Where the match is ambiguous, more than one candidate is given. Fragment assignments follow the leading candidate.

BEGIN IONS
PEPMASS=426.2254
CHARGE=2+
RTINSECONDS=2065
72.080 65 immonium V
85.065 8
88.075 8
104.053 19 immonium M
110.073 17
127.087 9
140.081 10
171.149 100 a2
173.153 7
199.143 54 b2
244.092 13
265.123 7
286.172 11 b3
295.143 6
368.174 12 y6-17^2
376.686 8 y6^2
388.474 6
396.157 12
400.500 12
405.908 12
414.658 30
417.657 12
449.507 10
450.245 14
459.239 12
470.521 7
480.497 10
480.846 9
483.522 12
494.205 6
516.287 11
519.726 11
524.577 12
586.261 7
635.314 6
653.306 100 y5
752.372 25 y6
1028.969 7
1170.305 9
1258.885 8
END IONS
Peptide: VVSYMPR
Confidence: 80%

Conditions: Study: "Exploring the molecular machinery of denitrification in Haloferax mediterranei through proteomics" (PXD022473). Source species: Haloferax mediterranei ATCC 33500. Sample conditions: strain: R-4 (ATCC 33500); material: membrane fraction (detergent micelles); genotype: wild type; treatment: anaerobic with 50 mM nitrate (denitrifying); time: 6 days anaerobic incubation; medium: 20% salt water with 0.5% yeast extract; extract: Triton X-100 solubilised membrane proteins; method: reversed-phase peptide LC, positive ESI QTOF, Auto MS/MS. Enzymatic digestion was performed using trypsin. Fragmentation by CID.